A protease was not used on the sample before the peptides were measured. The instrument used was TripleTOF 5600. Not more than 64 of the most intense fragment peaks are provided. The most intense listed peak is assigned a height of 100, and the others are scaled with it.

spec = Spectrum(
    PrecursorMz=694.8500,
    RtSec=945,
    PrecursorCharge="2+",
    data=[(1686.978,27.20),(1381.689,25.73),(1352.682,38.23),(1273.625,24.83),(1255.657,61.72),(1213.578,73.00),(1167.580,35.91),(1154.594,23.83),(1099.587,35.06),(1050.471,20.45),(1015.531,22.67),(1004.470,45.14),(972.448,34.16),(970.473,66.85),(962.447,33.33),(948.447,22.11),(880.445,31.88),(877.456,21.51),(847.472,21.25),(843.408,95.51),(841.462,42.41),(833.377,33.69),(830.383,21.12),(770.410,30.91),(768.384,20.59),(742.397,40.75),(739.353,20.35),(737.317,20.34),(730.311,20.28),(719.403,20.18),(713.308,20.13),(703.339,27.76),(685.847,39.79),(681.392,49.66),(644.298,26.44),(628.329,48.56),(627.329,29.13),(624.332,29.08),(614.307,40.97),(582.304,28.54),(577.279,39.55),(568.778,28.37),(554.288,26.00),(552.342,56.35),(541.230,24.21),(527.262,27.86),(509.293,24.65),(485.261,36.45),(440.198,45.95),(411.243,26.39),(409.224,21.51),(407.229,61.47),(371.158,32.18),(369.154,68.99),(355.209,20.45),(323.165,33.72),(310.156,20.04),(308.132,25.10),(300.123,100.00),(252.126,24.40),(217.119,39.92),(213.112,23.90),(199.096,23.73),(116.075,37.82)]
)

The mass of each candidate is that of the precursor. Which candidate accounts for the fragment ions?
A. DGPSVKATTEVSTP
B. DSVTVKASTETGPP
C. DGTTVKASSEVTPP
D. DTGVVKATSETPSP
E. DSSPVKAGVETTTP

E, peptide DSSPVKAGVETTTP. Tally of matched b and y ions: 3 for A, 2 for B, 2 for C, 2 for D and 8 for E.

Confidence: firm
Peak annotations: {"116.075": "y1", "217.119": "y2", "369.154": "b4-H2O", "527.262": "b11-H2O++", "614.307": "b6", "628.329": "b13-H2O++", "685.847": "p-H2O++", "742.397": "b8", "841.462": "b9", "970.473": "b10", "1099.587": "y11", "1154.594": "b12-H2O", "1255.657": "b13-H2O", "1273.625": "b13"}